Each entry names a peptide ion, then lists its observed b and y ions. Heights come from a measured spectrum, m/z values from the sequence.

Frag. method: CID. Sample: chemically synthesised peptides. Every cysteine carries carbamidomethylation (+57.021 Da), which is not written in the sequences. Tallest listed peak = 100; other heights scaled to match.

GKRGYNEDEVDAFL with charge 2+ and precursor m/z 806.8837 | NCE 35
279.170	3	y2+
342.225	2	b3+
350.207	1	y3+
460.715	2	b8++
465.234	2	y4+
525.236	6	b9++
562.310	7	b5+
564.303	2	y5+
574.770	18	b10++
632.284	68	b11++
667.802	68	b12++
676.353	7	b6+
693.345	4	y6+
714.326	6	y12++
741.336	100	b13++
778.373	29	y13++
920.422	20	b8+
1049.465	10	b9+
1051.458	1	y9+
1148.533	15	b10+
1263.560	10	b11+
1334.597	9	b12+

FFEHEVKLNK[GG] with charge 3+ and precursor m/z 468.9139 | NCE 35
188.103	1	y2++
244.645	6	y3++
261.156	31	y1+
281.126	2	b4++
295.144	32	b2+
308.692	4	y4++
345.648	4	b5++
358.227	24	y5++
375.199	10	y2+
395.182	4	b6++
422.748	4	y6++
424.187	9	b3+
459.229	34	b7++
488.283	9	y3+
491.277	36	y7++
515.771	15	b8++
555.799	100	y8++
561.246	9	b4+
572.793	39	b9++
616.378	13	y4+
629.333	57	y9++
690.288	29	b5+
715.446	3	y5+
789.357	13	b6+
844.489	2	y6+
917.452	2	b7+
1030.536	3	b8+

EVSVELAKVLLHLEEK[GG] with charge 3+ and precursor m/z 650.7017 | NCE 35
229.118	1	b2+
261.156	11	y1+
316.150	1	b3+
385.196	2	y5++
390.198	4	y2+
441.738	2	y6++
498.280	2	y7++
519.241	2	y3+
544.261	2	b5+
547.814	2	y8++
591.361	2	b11++
632.325	100	y4+
659.890	1	b12++
703.922	9	y11++
716.432	4	b13++
728.383	1	b7+
768.443	13	y12++
769.384	8	y5+
780.953	4	b14++
817.977	4	y13++
845.475	16	b15++
856.477	1	b8+
861.493	44	y14++
882.468	2	y6+
911.028	5	y15++
995.552	1	y7+

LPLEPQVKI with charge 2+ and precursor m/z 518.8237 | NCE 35
211.144	8	b2+
260.197	6	y2+
324.228	2	b3+
359.265	3	y3+
413.755	2	y7++
453.271	24	b4+
462.282	100	y8++
487.324	2	y4+
584.377	27	y5+
678.382	4	b6+
713.419	8	y6+
777.451	25	b7+
826.503	20	y7+
905.545	5	b8+
923.556	5	y8+

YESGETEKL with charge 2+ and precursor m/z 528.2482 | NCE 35
260.197	4	y2+
293.113	42	b2+
310.169	1	y5++
380.145	6	b3+
382.195	2	y7++
389.239	2	y3+
437.167	14	b4+
446.717	6	y8++
462.701	3	b8++
490.287	7	y4+
566.209	4	b5+
619.330	2	y5+
667.257	1	b6+
676.351	11	y6+
763.383	100	y7+
796.300	6	b7+
892.426	4	y8+
924.395	6	b8+

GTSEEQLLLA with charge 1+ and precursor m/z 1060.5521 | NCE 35
557.366	1	y5+
632.252	1	b6+
745.336	10	b7+
858.420	45	b8+
971.504	100	b9+